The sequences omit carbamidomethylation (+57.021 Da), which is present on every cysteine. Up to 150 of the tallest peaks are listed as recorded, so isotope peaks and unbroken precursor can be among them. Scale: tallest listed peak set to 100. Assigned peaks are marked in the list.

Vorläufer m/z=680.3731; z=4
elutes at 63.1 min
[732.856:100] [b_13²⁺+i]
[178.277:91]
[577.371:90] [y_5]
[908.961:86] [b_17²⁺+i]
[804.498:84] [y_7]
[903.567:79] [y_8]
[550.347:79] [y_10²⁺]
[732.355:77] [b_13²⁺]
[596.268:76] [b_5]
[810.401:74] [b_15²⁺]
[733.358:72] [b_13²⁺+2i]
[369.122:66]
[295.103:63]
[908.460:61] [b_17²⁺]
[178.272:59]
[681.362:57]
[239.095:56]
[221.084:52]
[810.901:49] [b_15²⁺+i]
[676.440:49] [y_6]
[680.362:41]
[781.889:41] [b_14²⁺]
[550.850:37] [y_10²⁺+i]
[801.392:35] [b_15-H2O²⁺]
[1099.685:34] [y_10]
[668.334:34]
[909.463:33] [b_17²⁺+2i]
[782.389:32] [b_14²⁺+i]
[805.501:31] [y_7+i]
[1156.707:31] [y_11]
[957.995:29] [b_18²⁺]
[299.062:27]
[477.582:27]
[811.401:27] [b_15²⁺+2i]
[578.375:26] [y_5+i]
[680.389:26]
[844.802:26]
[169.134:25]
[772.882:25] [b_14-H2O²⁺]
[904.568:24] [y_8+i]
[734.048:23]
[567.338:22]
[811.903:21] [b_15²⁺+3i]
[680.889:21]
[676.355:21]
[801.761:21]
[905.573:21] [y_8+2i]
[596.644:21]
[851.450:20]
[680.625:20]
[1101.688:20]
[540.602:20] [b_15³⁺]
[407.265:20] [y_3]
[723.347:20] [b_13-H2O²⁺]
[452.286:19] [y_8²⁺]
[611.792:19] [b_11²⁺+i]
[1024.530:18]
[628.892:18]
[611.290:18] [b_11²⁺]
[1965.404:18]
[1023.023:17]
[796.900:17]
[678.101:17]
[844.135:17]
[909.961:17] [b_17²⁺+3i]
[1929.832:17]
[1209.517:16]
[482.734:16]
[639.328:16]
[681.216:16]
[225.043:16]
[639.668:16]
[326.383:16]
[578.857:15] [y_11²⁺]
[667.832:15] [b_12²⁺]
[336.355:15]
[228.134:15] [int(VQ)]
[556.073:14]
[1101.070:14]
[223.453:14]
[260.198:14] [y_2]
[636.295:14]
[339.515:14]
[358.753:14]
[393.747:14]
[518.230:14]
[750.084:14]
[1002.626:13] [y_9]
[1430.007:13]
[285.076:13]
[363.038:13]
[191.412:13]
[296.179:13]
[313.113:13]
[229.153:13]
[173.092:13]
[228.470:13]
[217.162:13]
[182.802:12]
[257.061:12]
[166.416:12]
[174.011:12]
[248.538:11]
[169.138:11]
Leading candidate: THEDLPKEVDGLEVGPVVQVGIFIK
ID confidence: 99%
Theoretical neutral mass: 2717.4640 Da; Error: -0.3 ppm; Matched intensity: 53%; Cleavages seen: 13 of 24; Observed mass: 2717.463 Da; Stretches of unproven order: T1-L5, P6-G11, G21-I22, I24-K25

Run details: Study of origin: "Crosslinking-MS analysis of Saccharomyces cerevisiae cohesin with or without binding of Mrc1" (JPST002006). Organism of origin: Saccharomyces cerevisiae. enzyme=trypsin. Instrument used: Orbitrap Fusion Lumos.